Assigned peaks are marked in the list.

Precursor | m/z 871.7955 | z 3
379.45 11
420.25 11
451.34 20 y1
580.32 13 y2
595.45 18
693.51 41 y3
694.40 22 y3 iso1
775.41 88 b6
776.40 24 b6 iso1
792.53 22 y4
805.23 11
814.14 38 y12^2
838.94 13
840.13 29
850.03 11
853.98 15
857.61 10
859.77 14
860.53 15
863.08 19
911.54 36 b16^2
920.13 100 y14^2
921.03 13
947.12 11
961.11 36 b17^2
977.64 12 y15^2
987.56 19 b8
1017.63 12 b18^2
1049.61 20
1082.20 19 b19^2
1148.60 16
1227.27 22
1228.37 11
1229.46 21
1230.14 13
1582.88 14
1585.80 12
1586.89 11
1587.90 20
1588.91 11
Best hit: [+304.2071]-GGAAVDPDSGLEH[+15.9949]SAHVLEK[+304.2071]
Match confidence: 0.20
Alternative assignments: [+304.2071]-GGAAVDPDSGLEHSAH[+15.9949]VLEK[+304.2071] (0.20)
Measured neutral mass: 2612.365 Da

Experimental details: The sample was prepared from Homo sapiens. The proteins had been digested by trypsin. Setup: Orbitrap Fusion Lumos, CID. Expect fragment mass errors of up to 0.5 m/z.